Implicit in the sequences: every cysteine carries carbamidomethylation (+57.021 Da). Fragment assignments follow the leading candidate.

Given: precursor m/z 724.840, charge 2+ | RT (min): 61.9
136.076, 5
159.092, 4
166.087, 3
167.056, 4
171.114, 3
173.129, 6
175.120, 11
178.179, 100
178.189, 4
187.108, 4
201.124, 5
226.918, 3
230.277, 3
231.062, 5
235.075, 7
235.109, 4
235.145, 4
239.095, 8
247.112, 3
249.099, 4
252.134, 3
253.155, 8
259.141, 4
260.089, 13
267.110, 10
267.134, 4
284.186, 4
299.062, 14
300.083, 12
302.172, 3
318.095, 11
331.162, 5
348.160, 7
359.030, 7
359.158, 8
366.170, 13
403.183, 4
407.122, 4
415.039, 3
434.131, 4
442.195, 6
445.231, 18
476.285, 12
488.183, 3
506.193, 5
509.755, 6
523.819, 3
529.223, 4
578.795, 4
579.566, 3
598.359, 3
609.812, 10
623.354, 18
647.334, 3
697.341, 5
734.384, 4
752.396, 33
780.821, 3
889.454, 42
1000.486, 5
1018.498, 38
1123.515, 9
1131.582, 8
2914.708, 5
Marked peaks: y7 (889.454), y8 (1018.498), y6 (752.396), y7++ (445.231), y5 (623.354), b3-H2O (300.083), y4 (476.285), y1 (175.120), b3 (318.095), y10++ (609.812), internal-Q[Deamidated]H (267.110), y9 (1131.582), y8++ (509.755), internal-SI-CO (173.129), y8-H2O (1000.486), b2 (231.062), internal-SI (201.124), y6-H2O (734.384), y2-NH3 (259.141), internal-FS (235.109), internal-SLT (302.172)
Call: DN[Deamidated]SIQ[Deamidated]HEFSLTR [98%]
Modifications: deamidation on N2 and deamidation on Q5 | Intensity explained: 46% | Bonds covered: 8 of 11 | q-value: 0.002 | Protein: Thy-1 membrane glycoprotein (Thy1, P01831) | Residues: 46-57 | Observed mass: 1447.665 Da | Order not shown by the fragments: D1-N2, S9-T11

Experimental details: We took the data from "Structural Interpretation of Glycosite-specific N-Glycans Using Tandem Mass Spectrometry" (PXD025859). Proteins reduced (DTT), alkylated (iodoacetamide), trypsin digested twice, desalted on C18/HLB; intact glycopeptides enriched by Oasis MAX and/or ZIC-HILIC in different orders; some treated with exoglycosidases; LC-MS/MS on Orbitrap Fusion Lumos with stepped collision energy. Digestion: trypsin. Fragmentation by HCD; spectra measured on Orbitrap Fusion Lumos.